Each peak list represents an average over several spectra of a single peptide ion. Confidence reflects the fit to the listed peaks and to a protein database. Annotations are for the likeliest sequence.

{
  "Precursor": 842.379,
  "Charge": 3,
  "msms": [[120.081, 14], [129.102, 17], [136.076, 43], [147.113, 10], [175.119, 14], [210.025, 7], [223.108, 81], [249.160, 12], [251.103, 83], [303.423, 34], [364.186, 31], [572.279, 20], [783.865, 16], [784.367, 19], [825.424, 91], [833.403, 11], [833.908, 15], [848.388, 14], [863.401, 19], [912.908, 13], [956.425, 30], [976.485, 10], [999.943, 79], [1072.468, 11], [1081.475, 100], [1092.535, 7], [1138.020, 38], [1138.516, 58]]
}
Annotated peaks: 175.12 -> y_1 +R | 572.28 -> y_5 | 863.40 -> y_8 +GSF | 976.49 -> y_9 +I | 783.87 -> y_14++ | 848.39 -> y_15++ +E | 912.91 -> y_16++ +E | 956.43 -> y_17++ +S | 999.94 -> y_18++ +S | 1081.48 -> y_19++ +Y | 1138.02 -> y_20++ +I | 251.10 -> b_2 +SY | 364.19 -> b_3 +I | 1072.47 -> y_19-H2O++ | 223.11 -> a_2 | 120.08 -> imm F | 136.08 -> imm Y | 784.37 -> y_14++ isotope | 1138.52 -> y_20++ isotope
Interpretation: SYIYSSEEGFRDDIGSFPNGER (99%)
Matched intensity: 77% | Backbone bonds with an ion: 11 of 21 | From protein: Protease 7 (ompT, P09169)

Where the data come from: The sample was prepared from Escherichia coli. Note that fragmentation was by HCD.